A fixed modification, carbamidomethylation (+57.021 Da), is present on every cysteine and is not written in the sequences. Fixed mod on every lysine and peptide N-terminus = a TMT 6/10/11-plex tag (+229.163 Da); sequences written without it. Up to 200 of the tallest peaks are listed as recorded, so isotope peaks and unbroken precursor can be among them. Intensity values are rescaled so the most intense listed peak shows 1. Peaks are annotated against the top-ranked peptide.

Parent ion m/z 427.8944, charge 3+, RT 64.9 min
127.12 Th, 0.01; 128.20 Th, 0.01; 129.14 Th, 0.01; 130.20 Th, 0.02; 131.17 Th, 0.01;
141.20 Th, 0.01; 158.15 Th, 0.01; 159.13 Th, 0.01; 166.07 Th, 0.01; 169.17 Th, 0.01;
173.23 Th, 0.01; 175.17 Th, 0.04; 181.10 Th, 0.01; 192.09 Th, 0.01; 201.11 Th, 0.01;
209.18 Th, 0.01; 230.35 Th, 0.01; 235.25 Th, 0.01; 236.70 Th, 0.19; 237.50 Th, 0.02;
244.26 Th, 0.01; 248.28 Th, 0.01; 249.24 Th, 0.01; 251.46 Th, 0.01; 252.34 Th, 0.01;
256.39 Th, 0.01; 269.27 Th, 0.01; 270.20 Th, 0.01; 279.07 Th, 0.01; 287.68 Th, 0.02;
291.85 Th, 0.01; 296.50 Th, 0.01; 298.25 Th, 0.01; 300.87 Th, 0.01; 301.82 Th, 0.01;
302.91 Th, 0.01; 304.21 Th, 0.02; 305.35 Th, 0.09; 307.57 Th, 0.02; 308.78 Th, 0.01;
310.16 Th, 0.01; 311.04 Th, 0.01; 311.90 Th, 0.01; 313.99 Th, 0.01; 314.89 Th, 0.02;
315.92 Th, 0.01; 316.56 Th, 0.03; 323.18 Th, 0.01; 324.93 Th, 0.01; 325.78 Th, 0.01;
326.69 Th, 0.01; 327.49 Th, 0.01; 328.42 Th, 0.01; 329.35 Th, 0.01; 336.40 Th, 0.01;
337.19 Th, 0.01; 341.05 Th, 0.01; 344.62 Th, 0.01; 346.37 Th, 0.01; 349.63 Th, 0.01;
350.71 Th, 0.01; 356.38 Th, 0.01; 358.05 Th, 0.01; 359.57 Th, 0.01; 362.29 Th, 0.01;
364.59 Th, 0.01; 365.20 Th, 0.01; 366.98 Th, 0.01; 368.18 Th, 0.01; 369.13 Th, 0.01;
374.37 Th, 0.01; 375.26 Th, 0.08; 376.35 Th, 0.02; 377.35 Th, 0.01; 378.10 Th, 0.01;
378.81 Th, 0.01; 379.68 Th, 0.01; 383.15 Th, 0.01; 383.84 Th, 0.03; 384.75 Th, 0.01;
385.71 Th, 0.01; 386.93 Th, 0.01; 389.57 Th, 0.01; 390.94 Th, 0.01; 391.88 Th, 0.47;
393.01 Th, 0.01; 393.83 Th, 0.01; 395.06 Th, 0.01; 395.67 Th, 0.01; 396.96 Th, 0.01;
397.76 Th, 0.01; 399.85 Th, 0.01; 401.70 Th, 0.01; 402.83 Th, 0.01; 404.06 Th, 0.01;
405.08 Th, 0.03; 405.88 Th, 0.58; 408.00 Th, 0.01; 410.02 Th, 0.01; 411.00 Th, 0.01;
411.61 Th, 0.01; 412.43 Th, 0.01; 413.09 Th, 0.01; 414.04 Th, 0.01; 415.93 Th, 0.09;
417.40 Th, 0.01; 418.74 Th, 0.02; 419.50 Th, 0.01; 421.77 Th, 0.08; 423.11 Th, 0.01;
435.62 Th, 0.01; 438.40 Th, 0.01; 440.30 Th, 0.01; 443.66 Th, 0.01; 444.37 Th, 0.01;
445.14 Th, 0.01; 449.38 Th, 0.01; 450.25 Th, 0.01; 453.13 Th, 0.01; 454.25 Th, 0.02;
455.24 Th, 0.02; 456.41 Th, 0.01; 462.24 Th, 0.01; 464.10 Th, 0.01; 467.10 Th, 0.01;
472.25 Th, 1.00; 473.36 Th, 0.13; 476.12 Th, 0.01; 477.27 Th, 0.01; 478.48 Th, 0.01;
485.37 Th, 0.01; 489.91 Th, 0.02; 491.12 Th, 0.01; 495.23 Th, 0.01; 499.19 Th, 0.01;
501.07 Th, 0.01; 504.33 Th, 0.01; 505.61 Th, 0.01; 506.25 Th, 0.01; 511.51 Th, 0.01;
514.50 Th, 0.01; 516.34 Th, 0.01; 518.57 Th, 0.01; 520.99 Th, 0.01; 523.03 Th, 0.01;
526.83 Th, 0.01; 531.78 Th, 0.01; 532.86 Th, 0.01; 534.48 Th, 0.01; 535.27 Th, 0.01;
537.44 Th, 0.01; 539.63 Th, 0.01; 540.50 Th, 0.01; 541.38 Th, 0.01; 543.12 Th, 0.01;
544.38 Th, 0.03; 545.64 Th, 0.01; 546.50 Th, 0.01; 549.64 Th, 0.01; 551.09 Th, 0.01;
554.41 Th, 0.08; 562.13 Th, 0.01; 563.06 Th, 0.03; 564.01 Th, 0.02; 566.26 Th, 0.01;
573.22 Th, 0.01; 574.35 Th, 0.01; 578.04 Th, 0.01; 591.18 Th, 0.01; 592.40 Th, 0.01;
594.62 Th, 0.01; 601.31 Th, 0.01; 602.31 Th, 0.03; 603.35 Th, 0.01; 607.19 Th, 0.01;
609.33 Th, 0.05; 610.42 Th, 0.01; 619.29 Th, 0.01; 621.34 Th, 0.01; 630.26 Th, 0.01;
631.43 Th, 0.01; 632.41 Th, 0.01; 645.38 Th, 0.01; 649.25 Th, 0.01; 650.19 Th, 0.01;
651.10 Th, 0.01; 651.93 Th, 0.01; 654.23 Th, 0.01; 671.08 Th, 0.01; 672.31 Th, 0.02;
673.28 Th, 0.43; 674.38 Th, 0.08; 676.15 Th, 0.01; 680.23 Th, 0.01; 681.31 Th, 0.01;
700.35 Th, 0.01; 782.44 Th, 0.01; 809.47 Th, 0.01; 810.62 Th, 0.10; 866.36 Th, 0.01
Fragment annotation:
ion	m/z
y_1 +R	175.17
y_3 +AE	375.26
y_4 +P	472.25
y_4²⁺	236.70
y_5 +H	609.33
y_5²⁺	305.35
b_2 +WW	602.31
b_3 +A	673.28
b_4 +H	810.62
b_4²⁺	405.88
b_7²⁺ +PAE	554.41
y_3+i	376.35
y_4+i	473.36
b_2+i	603.35
y_5+i	610.42
b_3+i	674.38
Ranking:
1) WWAHPAER (confidence 99%)
Mods: only the fixed ones
Molecular formula: C58[13C]4H85N16[15N]O13
Precursor error: -0.3 ppm
Intensity explained: 62%
Species: Paratrimastix pyriformis
Measured neutral mass: 1280.661 Da
Residues whose order the peaks leave open: W1-W2, A6-E7

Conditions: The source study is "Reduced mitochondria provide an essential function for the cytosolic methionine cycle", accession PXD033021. The sample under study is from Paratrimastix pyriformis. Recorded for this sample: material: cells; tmt channels: differential centrifugation subcellular fractions (LOPIT). The proteins were cleaved with trypsin. Fragmentation was carried out by CID, with Orbitrap Fusion as the instrument. Fragment tolerance: 0.5 m/z.